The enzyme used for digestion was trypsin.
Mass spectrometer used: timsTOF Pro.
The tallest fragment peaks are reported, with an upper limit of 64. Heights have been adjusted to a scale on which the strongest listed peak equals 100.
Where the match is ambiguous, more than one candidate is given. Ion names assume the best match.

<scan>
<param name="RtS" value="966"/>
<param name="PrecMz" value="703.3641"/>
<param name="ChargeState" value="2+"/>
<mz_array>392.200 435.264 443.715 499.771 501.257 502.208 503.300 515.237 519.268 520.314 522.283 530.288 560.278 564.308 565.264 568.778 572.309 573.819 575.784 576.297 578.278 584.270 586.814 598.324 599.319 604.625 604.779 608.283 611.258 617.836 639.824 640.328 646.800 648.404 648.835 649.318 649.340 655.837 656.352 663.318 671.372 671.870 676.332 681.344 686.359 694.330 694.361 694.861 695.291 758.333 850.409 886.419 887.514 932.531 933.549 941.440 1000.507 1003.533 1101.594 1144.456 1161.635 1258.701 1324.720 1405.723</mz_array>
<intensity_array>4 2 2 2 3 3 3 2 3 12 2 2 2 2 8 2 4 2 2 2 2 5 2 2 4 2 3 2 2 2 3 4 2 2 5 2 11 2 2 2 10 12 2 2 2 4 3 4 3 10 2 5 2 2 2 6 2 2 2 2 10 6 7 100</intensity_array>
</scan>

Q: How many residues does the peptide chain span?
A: The peptide has 11 residues.

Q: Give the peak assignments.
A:
y(4): 520.314
y(5) +K: 648.404
y(7) +HF: 932.531
y(9) +TQ: 1161.635
b(5): 611.258
b(6) +F: 758.333
b(7) +K: 886.419
b(7)^2+: 443.715
y(8)-NH3^2+: 522.283
b(6)-CH4SO: 694.330
precursor-H2O^2+: 694.361
precursor: 1405.723
precursor-H2O^2+ isotope: 694.861

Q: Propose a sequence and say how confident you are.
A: M(+15.99)PTQHFKPYLK
Assignment confidence: 99%

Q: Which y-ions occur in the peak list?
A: y4, y5, y7 and y9.

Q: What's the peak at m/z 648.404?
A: m/z 648.404 = y(5); the last 5 residues (KPYLK), charge 1+.

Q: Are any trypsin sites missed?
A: Zero.